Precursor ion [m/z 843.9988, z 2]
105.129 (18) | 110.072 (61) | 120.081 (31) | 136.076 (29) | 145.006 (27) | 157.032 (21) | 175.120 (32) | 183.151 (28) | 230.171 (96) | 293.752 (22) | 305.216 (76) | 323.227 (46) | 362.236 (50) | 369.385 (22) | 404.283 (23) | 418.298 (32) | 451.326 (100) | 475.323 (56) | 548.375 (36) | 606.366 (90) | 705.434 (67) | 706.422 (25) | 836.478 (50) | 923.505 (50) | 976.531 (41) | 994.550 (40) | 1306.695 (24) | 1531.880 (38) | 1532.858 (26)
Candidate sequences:
  [+304.2071]-GLMVMSAIEK[+304.2071] (confidence 99%)
PTMs: a TMTpro tag on the N-terminus and a TMTpro tag on K10
Mass error: +7.4 ppm
Protein match: Iron-sulfur cluster transfer protein NUBPL (Nubpl, Q9CWD8)
Taxon: Mus musculus
Neutral mass: 1685.983 Da
Residues whose order the peaks leave open: I8-E9
Explained peaks: 451.326 y_1; 362.236 b_1; 475.323 b_2; 606.366 b_3; 705.434 b_4; 836.478 b_5; 923.505 b_6; 994.550 b_7; 976.531 b_7-H2O; 305.216 whole tag

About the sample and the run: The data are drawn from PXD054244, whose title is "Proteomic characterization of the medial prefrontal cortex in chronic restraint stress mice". The sample is from Mus musculus. Sample details: material: medial prefrontal cortex. The proteins had been digested by trypsin. Analysis was carried out on Orbitrap Fusion Lumos.